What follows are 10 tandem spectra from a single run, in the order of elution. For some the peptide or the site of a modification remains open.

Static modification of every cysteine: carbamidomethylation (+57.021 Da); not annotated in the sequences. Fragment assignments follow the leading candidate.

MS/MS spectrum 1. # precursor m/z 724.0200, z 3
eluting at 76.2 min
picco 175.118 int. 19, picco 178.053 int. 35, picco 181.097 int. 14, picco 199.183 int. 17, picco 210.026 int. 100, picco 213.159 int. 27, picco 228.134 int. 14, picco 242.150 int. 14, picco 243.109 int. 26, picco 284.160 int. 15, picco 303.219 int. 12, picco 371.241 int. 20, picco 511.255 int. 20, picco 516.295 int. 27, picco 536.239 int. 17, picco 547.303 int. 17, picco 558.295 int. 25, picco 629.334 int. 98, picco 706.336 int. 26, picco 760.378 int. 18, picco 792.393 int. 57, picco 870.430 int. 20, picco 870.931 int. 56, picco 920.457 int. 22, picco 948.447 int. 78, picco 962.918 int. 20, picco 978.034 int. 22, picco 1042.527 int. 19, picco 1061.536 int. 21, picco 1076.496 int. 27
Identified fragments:
536.239	y4
706.336	y6 +GL
948.447	y8 +NQ
1061.536	y9 +L
558.295	b5
629.334	b6 +A
792.393	b7 +Y
920.457	b8 +Q
511.255	b9++ +T
228.134	internal LN
243.109	internal NQ
Proposed sequence: RSLNSAYQTSLNQGLEMEK at M+1 - 0.95

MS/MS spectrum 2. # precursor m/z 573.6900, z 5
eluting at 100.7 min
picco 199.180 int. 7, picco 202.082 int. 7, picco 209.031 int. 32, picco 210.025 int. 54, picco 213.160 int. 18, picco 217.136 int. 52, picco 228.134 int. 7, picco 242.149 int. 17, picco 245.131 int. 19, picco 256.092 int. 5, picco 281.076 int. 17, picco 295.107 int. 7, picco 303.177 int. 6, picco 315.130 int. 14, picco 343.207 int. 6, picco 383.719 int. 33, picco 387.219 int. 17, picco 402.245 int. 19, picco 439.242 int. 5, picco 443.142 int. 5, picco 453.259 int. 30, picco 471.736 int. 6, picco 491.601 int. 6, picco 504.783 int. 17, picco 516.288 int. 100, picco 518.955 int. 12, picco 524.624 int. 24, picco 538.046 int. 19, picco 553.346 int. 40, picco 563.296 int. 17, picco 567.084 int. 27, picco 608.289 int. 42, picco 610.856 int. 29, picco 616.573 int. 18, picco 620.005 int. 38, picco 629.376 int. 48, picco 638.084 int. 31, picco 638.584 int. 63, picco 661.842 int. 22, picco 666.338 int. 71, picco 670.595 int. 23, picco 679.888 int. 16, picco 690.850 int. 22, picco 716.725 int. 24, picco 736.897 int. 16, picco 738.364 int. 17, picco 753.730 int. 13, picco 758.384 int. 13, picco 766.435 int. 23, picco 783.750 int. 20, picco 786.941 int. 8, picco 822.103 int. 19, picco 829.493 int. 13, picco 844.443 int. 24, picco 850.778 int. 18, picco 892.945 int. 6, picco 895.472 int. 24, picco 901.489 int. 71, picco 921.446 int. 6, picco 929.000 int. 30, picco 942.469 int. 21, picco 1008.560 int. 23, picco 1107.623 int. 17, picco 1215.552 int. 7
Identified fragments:
303.177	y2 +QR
402.245	y3 +V
516.288	y4 +N
629.376	y5 +I
766.435	y6 +H
383.719	y6++
895.472	y7 +E
1008.560	y8 +I
504.783	y8++
1107.623	y9 +V
610.856	y10++ +L
453.259	y11+++ +H
736.897	y12++ +D
491.601	y12+++
524.624	y13+++ +V
929.000	y16++ +GLD
716.725	y18+++ +YK
315.130	b3 +NAE
439.242	y7-H2O++
Proposed sequence: NAESNAEYKGLDVDHLVIEHINVQR at M+1 - 0.45 or NAESN[+0.9840]AEYKGLDVDHLVIEHINVQR - 0.45 or N[+0.9840]AESNAEYKGLDVDHLVIEHINVQR - 0.10
Deamidation and a 13C precursor both add about 1 Da.

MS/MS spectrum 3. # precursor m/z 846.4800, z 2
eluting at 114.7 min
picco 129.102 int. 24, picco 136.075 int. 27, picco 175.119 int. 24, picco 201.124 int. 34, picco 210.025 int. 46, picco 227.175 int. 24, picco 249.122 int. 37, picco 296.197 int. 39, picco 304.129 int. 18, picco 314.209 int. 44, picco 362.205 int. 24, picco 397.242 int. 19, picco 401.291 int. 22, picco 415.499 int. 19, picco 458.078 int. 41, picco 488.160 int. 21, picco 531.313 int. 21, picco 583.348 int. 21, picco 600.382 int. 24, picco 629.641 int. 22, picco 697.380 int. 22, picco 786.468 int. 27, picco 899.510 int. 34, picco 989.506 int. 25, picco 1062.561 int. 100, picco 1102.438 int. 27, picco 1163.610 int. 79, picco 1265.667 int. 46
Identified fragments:
175.119	y1 +R
401.291	y3 +LI
600.382	y5 +AQ
899.510	y8 +NGQ
1062.561	y9 +Y
1163.610	y10 +T
201.124	b2 +IS
314.209	b3 +I
583.348	y5-NH3
296.197	b3-H2O
227.175	internal IL
136.075	immonium Y
Proposed sequence: ISILTTYNGQAQLIR at M+1 - 0.99

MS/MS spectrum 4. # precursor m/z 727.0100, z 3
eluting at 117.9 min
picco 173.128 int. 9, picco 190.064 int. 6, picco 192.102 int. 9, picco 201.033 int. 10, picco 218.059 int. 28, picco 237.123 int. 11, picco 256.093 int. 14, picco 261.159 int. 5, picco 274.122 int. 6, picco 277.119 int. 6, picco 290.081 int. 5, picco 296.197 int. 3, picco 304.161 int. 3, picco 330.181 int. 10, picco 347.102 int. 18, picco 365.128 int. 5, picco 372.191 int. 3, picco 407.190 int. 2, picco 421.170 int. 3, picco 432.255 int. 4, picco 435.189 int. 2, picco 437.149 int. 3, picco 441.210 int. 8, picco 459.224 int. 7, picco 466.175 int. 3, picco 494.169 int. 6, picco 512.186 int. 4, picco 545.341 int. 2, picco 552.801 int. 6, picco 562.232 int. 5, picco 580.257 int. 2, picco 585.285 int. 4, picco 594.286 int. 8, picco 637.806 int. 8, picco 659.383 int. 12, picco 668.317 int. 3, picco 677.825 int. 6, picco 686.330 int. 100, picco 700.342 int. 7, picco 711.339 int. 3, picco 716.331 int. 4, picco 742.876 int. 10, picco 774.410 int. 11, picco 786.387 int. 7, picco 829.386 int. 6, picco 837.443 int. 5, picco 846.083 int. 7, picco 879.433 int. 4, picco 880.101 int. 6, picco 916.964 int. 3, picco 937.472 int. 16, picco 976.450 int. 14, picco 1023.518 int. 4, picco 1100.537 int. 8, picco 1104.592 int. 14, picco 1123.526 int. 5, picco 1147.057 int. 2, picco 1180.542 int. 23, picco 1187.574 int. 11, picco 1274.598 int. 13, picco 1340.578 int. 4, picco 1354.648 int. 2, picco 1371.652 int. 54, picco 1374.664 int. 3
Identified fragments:
304.161	y2 +ER
432.255	y3 +K
545.341	y4 +L
659.383	y5 +N
774.410	y6 +D
937.472	y7 +Y
1100.537	y8 +Y
1187.574	y9 +S
594.286	y9++
1274.598	y10 +S
637.806	y10++
1371.652	y11 +P
686.330	y11++
742.876	y12++ +I
786.387	y13++ +S
218.059	b2 +GC
347.102	b3 +E
494.169	b4 +F
585.285	y9-H2O++
190.064	a2
466.175	a4
261.159	internal FL
277.119	internal EF
290.081	internal CE
435.189	internal PSSY
437.149	internal CEF
Proposed sequence: GCEFLSIPSSYYDNLKER at M+1 - 0.99

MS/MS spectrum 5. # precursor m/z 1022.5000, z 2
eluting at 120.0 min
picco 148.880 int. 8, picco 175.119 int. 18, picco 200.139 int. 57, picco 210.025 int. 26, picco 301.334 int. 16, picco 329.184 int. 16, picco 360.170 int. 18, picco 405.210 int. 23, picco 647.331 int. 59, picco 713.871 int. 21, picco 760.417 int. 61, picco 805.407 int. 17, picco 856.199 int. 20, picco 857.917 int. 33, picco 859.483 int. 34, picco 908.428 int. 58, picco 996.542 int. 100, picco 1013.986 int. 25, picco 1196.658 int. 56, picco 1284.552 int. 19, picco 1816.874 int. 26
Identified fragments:
175.119	y1 +R
405.210	y3 +TE
647.331	y5 +EI
760.417	y6 +I
859.483	y7 +V
996.542	y8 +H
1196.658	y10 +SI
857.917	y14++
908.428	y15++ +T
329.184	b3 +NIT
200.139	a2
Proposed sequence: NITGCWDSIHVIEITER at M+1 - 0.80 or N[+0.9840]ITGCWDSIHVIEITER - 0.15
Deamidation and a 13C precursor both add about 1 Da.

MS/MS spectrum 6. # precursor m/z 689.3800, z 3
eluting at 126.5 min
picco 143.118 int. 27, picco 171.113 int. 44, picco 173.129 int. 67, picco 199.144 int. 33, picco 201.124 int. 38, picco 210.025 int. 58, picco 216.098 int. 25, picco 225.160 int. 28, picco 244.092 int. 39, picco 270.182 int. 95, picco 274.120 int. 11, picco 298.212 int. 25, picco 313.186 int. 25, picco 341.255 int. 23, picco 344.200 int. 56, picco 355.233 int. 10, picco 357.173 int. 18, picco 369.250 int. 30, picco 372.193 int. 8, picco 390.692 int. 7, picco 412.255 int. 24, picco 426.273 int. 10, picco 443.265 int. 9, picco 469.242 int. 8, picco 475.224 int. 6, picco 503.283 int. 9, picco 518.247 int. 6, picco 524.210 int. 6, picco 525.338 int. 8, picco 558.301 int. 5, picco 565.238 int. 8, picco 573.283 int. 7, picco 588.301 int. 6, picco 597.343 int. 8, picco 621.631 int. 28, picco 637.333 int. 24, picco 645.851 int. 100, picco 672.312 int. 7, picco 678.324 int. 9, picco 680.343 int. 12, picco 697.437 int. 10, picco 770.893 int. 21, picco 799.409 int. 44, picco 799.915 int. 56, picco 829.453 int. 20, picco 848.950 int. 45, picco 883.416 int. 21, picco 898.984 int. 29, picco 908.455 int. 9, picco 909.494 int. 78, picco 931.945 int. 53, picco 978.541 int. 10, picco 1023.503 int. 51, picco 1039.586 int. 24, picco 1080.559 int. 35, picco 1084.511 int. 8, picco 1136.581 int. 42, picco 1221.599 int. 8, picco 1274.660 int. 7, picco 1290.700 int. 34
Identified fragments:
597.343	y4
909.494	y8
1080.559	y10 +GN
1290.700	y12 +PL
645.851	y12++
770.893	y14++ +YS
799.409	y15++ +G
848.950	y16++ +V
171.113	b2 +GI
270.182	b3 +V
369.250	b4 +V
525.338	b6 +VG
637.333	y12-NH3++
143.118	a2
341.255	a4
216.098	internal GSA
298.212	internal VVV
355.233	internal VVVG
799.915	y15++ isotope
Proposed sequence: GIVVVGYSPLGNPGSAFFRK at M+1 - 0.90

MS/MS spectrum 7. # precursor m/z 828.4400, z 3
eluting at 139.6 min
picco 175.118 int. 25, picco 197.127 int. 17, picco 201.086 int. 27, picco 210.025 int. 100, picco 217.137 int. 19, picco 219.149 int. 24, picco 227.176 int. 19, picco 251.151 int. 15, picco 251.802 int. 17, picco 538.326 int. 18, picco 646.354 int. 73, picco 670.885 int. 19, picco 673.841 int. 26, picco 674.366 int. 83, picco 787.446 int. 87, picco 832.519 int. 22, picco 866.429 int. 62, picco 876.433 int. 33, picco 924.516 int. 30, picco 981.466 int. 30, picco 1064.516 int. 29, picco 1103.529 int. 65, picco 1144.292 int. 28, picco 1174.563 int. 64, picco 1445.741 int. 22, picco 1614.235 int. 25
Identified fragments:
175.118	y1 +R
674.366	y6
787.446	y7 +L
924.516	y8 +H
673.841	b12++
1445.741	b13 +V
217.137	a2
Proposed sequence: MILEETSRGDTLVLHLLASPMR at M+1 - 0.90

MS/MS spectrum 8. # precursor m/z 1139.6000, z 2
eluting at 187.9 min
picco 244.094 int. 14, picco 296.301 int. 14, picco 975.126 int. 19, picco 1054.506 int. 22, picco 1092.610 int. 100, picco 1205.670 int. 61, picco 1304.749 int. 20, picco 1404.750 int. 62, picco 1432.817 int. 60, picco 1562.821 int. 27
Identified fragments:
1092.610	y10
1205.670	y11 +L
1304.749	y12 +V
1432.817	y13 +Q
1054.506	b10-H2O
Proposed sequence: GETLEDTVQVLGSYGDILVLR at M+1 - 0.60 or something unlisted - 0.40

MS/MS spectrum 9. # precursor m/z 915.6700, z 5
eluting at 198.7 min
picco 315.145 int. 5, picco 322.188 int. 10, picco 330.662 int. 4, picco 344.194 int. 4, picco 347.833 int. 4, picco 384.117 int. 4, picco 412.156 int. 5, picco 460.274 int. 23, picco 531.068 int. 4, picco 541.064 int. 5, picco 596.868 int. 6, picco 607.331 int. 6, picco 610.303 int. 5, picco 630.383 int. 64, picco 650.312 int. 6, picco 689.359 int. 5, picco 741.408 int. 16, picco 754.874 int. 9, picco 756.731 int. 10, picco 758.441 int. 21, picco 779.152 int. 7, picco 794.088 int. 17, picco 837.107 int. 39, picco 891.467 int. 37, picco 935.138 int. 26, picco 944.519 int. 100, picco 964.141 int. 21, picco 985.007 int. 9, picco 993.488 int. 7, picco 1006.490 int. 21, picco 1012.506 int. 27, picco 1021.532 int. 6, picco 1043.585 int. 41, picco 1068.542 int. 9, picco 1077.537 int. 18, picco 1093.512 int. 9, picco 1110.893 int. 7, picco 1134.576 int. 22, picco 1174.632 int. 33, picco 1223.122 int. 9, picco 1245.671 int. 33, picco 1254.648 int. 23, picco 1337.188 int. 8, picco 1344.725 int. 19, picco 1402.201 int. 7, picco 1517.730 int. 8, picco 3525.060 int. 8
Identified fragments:
460.274	y4
630.383	y6 +GL
758.441	y7 +Q
944.519	y8 +W
1043.585	y9 +V
1174.632	y10 +M
1245.671	y11 +A
1344.725	y12 +V
322.188	b3 +AHL
1093.512	b9
985.007	b16++
689.359	b17+++ +P
1254.648	b21++
741.408	y7-NH3
1068.542	b18-NH3++
315.145	internal WQ
Proposed sequence: AHLEVHYQDLKDKPFFPSLIEYMSSGPVVAMVWQGLDVVK at M+1 - 0.40 or AHLEVHYQ[+0.9840]DLKDKPFFPSLIEYMSSGPVVAMVWQGLDVVK - 0.10 or something unlisted - 0.50
Deamidation and a 13C precursor both add about 1 Da.

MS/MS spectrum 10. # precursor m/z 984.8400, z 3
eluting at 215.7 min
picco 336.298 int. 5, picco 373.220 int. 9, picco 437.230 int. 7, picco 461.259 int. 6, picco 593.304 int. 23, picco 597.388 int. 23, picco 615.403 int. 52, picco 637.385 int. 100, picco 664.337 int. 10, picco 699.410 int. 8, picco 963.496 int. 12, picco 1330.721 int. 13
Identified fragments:
373.220	y3 +TPR
593.304	y5 +GY
664.337	y6 +A
963.496	y9 +DAL
Proposed sequence: LLTALNECTEWGQVFILDALAGYTPR at M+1 - 0.50 or LLTALN[+0.9840]ECTEWGQVFILDALAGYTPR - 0.05 or something unlisted - 0.45
Deamidation and a 13C precursor both add about 1 Da.

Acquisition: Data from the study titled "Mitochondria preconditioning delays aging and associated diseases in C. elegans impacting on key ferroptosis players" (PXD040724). The sample was prepared from Caenorhabditis elegans. The study asks whether mild iron depletion, through frataxin silencing or the iron chelator bipyridine, protects C. elegans against hypoxia-, age- and proteotoxicity-induced neuromuscular decline, possibly by counteracting ferroptosis. Proteomics of worm lysates was used to examine the mechanism. The sample: material: whole worms; extract: tryptic digest of worm lysate. Proteins were subjected to digestion with trypsin. These spectra were measured on Q Exactive.